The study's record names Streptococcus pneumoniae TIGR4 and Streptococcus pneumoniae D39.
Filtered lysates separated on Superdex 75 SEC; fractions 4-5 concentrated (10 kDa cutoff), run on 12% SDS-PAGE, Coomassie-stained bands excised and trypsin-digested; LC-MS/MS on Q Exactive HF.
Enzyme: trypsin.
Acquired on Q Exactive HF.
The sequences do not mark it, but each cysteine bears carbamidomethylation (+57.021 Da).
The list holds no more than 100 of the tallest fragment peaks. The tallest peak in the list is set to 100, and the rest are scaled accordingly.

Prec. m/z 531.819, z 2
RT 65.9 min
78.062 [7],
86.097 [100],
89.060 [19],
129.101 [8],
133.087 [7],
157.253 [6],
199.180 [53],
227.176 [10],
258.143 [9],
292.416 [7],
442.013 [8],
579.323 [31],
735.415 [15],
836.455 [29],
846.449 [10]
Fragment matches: 579.323 is y5; 735.415 is y7; 836.455 is y8; 227.176 is b2; 199.180 is a2; 258.143 is int TGV; 86.097 is Imm-L/I
Interpretation: ILTGVGFISR 0.90
Modified residues: none; Formula: C49H83N13O13; Monoisotopic mass: 1061.6233 Da; Intensity explained: 77%; Cleavages seen: 3 of 9; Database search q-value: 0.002; Observed mass: 1061.623 Da